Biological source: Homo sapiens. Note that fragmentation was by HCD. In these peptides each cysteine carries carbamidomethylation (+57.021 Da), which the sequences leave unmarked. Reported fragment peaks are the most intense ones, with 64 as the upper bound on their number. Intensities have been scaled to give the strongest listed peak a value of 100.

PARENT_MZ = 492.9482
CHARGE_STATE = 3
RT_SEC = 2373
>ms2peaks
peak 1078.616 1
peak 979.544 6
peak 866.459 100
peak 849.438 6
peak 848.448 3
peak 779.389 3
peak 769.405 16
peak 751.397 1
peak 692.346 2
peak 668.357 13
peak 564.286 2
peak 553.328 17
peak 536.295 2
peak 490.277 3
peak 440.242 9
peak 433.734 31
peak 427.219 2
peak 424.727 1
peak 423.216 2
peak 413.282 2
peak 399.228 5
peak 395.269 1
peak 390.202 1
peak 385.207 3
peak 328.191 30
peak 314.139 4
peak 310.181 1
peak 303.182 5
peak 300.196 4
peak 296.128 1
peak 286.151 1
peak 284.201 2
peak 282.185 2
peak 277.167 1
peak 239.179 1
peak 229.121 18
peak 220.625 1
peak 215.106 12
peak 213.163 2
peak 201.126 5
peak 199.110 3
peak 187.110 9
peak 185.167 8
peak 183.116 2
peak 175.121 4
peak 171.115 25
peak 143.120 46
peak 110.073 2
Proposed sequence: AVLDVIPTDIHQR (confident)
Chemical formula: C65H109N19O20 | Monoisotopic mass: 1475.8096 Da | Error: +8.9 ppm | Intensity explained: 95% | Protein match: Fructose-1,6-bisphosphatase 1 (FBP1, P09467) | Species: Homo sapiens | Neutral mass: 1475.823 Da
Assignments:
* 175.12 = y1
* 303.18 = y2
* 440.24 = y3
* 220.63 = y3++
* 553.33 = y4
* 277.17 = y4++
* 668.36 = y5
* 769.41 = y6
* 385.21 = y6++
* 866.46 = y7
* 433.73 = y7++
* 979.54 = y8
* 490.28 = y8++
* 1078.62 = y9
* 171.12 = b2
* 284.20 = b3
* 399.23 = b4
* 286.15 = y2-NH3
* 423.22 = y3-NH3
* 751.40 = y6-H2O
* 848.45 = y7-H2O
* 849.44 = y7-NH3
* 424.73 = y7-H2O++
* 143.12 = a2
* 185.17 = int. VL-CO
* 187.11 = int. DV-CO
* 199.11 = int. PT
* 201.13 = int. LD-CO
* 213.16 = int. VL
* 215.11 = int. DV
* 229.12 = int. LD
* 296.13 = int. PTD-H2O
* 314.14 = int. PTD
* 328.19 = int. VLD
* 564.29 = int. PTDIH
* 692.35 = int. PTDIHQ
* 110.07 = immonium H